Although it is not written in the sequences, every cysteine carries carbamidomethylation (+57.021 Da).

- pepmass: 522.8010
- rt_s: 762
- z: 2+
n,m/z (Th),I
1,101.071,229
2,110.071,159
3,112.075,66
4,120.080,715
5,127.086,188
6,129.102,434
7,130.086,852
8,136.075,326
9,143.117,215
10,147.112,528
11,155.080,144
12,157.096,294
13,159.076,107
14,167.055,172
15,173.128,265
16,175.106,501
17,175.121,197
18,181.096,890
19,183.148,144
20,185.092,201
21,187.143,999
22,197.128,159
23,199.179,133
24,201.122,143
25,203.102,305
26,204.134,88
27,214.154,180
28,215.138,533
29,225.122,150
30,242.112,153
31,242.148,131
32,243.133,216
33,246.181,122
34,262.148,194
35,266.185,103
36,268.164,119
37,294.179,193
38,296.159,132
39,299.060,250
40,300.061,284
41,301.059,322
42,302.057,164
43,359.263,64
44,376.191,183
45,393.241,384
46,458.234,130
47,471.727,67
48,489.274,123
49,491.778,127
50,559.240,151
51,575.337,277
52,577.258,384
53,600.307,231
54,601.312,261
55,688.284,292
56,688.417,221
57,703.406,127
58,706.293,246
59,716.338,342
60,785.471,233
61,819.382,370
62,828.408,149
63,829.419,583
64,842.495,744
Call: TTGPLTDLVK (prob. 0.99)
Chemical formula: C46H81N11O16
Error: +1.1 ppm
Matched intensity: 30%
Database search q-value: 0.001
Protein match: Cycloartenol synthase (cas1, Q55D85)
Protein positions: 231-240
Order not shown by the fragments: T6-D7
Explained peaks:
147.112 → y1
246.181 → y2
359.263 → y3
575.337 → y5
688.417 → y6
785.471 → y7
393.241 → y7(2+)
842.495 → y8
203.102 → b2
129.102 → y1-H2O
130.086 → y1-NH3
185.092 → b2-H2O
242.112 → b3-H2O
175.106 → a2
268.164 → GPL internal

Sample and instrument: Species listed for the study: Dictyostelium discoideum and Salmonella enterica subsp. enterica serovar Typhimurium str. 14028S. Vacuole-enriched fractions run on NuPAGE 4-12% gel, each lane cut into 10 slices, reduced, alkylated, in-gel trypsin digestion, C18 desalting; nano-LC (EASY-nLC 1000, 15 cm C18, 30 min gradient) on Q Exactive Plus, DDA top-10 HCD. Sample details: fraction: gel slice 4. Proteolytic enzyme: trypsin. The peptide ions were fragmented by HCD.